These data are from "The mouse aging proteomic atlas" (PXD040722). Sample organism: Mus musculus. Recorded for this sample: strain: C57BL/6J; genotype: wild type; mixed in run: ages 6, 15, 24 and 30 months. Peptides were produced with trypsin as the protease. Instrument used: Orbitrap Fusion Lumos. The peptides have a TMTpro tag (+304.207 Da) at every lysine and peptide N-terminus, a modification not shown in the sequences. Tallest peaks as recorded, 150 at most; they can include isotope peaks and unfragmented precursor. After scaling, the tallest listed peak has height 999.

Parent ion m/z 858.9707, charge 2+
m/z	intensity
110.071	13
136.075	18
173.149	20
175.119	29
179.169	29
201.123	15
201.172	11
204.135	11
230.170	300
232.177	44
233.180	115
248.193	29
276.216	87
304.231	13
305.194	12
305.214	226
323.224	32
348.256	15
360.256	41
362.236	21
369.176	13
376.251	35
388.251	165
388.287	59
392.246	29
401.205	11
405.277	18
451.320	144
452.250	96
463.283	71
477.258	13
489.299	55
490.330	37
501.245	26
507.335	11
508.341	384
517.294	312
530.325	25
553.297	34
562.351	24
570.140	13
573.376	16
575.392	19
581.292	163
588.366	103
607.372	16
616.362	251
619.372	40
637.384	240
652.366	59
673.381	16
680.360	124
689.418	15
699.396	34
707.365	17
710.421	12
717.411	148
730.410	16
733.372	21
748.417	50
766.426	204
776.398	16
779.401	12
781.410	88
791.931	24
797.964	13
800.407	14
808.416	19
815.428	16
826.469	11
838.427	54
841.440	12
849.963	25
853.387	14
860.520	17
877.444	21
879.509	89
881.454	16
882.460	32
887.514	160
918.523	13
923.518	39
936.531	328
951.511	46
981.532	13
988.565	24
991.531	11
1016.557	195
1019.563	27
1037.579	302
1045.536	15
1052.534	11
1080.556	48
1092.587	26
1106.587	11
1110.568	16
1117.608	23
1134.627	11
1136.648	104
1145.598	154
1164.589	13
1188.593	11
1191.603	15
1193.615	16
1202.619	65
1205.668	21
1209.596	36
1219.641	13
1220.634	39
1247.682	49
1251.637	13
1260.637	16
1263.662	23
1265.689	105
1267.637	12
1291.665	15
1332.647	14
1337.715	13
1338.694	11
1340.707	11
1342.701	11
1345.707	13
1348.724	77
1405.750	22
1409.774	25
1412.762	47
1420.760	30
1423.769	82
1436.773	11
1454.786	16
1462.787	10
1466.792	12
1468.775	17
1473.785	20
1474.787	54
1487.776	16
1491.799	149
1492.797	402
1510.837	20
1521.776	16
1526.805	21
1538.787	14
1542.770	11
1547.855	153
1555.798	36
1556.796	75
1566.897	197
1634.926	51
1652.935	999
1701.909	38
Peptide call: M(+15.99)EVTGLEEGK, confident
PTMs: oxidation on M1; Formula: C61[13C]14H127N13[15N]4O25S; Mass error: +0.4 ppm; Matched intensity: 47%; Backbone bonds with an ion: 9 of 9; From protein: Titin (Ttn, A2ASS6); Position in protein: 15435-15444; Taxon: Mus musculus; Precursor neutral mass: 1715.927 Da; Order taken from the database: none
Labelled peaks:
451.320 → y1
508.341 → y2
637.384 → y3
766.426 → y4
879.509 → y5
936.531 → y6
1037.579 → y7
1136.648 → y8
1265.689 → y9
452.250 → b1
581.292 → b2
680.360 → b3
781.410 → b4
838.427 → b5
951.511 → b6
1080.556 → b7
1209.596 → b8
490.330 → y2-H2O
619.372 → y3-H2O
748.417 → y4-H2O
918.523 → y6-H2O
1019.563 → y7-H2O
1247.682 → y9-H2O
517.294 → b2-CH4SO
616.362 → b3-CH4SO
717.411 → b4-CH4SO
887.514 → b6-CH4SO
1016.557 → b7-CH4SO
1145.598 → b8-CH4SO
1202.619 → b9-CH4SO
553.297 → a2
652.366 → a3
923.518 → a6
849.963 → p-H2O^2
401.205 → internal-TGLE
305.214 → cleaved tag